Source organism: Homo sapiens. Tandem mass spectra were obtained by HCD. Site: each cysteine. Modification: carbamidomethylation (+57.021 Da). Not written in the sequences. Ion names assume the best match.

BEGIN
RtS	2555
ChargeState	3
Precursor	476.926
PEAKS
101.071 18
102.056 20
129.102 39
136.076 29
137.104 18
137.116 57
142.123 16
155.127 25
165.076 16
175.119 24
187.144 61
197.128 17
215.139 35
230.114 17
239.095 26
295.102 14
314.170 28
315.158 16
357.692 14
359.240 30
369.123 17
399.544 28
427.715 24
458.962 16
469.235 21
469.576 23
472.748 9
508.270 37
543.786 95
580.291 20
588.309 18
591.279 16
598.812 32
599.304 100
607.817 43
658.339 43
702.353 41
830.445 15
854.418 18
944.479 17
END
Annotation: 175.119 [y1+ +R], 359.240 [y3+ +AL], 588.309 [y5+ +ND], 702.353 [y6+ +N], 830.445 [y7+ +K], 472.748 [y8++ +N], 508.270 [y9++ +A], 543.786 [y10++ +A], 607.817 [y11++ +Q], 658.339 [y12++ +T], 215.139 [b2+ +LT], 598.812 [y11-H2O++], 197.128 [b2-H2O+], 187.144 [a2+], 230.114 [internal-TQ], 101.071 [Q immonium]
Proposed peptide: LTQAANKNNDALR
Confidence in the match: 99%
Elemental formula: C58H101N21O21
Calculated mass: 1427.7481 Da
Cleavages seen: 10 of 12
Protein: Desmin (DES, P17661)
Location: 303-315
Precursor neutral mass: 1427.756 Da